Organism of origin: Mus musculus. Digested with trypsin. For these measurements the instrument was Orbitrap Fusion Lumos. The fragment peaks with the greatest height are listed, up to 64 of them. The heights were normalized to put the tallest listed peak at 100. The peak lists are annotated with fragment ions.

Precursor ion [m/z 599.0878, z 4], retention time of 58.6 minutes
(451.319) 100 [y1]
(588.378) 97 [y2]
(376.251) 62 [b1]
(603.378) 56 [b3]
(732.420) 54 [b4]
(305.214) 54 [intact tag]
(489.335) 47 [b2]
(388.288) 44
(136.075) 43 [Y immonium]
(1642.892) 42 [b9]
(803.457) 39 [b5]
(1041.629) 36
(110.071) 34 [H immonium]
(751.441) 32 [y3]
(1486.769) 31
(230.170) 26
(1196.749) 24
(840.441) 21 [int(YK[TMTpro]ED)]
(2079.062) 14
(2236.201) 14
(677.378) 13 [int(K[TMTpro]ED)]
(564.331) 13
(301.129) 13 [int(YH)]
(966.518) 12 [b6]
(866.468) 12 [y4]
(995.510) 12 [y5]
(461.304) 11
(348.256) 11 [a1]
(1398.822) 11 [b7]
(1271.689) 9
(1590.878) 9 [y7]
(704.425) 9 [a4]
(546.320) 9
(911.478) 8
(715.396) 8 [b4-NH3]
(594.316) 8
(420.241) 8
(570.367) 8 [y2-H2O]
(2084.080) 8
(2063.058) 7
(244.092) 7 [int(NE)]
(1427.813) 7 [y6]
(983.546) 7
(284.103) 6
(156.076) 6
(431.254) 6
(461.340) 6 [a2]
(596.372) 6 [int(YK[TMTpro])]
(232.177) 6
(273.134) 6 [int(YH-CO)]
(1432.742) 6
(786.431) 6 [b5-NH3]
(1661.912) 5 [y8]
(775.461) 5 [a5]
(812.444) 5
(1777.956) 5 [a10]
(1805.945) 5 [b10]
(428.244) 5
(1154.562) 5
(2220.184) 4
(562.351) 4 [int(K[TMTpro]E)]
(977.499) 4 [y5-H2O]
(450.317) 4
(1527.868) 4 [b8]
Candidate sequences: {"[TMTpro]-AINEAYK[TMTpro]EDYHK[TMTpro]": 0.99}
Modified residues: a TMTpro tag on the N-terminus, a TMTpro tag on K7 and a TMTpro tag on K12
Molecular formula: C90[13C]21H172N20[15N]6O31
Error: +0.5 ppm
Bonds covered: 11 of 11
Observed mass: 2392.322 Da